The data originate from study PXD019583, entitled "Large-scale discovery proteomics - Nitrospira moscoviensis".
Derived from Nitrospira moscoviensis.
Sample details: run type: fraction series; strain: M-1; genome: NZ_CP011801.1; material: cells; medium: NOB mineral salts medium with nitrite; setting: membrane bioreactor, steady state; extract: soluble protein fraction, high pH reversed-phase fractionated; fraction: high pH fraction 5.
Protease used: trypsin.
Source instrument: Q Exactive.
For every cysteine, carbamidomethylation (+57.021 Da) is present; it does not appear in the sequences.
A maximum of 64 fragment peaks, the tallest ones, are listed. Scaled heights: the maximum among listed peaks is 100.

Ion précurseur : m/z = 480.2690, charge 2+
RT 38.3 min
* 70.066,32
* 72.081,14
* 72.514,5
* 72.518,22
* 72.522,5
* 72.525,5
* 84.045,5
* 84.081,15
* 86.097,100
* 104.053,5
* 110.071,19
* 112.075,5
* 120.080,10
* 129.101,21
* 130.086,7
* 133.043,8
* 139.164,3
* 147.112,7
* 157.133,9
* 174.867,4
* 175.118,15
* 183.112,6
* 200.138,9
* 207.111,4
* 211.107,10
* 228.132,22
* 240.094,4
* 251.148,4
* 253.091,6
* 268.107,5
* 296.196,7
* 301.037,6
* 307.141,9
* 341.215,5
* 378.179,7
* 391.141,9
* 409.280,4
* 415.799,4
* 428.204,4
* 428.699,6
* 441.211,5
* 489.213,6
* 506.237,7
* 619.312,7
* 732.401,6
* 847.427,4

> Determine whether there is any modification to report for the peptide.
No, none.

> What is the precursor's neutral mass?
958.523 Da, calculated as (m/z − 1.00728) × 2.

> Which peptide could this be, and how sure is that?
LNLLQACK
Confidence: 99%

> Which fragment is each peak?
* 86.097 = imm. L/I
* 228.132 = b2
* 129.101 = y1-H2O
* 84.081 = imm. K-NH3
* 211.107 = b2-NH3
* 307.141 = y2
* 200.138 = a2
* 133.043 = imm. C(cam)
* 378.179 = y3
* 147.112 = y1
* 130.086 = y1-NH3
* 619.312 = y5
* 506.237 = y4
* 489.213 = y4-NH3
* 732.401 = y6
* 341.215 = b3
* 84.045 = imm. Q-NH3

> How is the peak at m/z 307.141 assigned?
Peak m/z 307.141 -> y2: the last 2 residues (CK), charge 1+.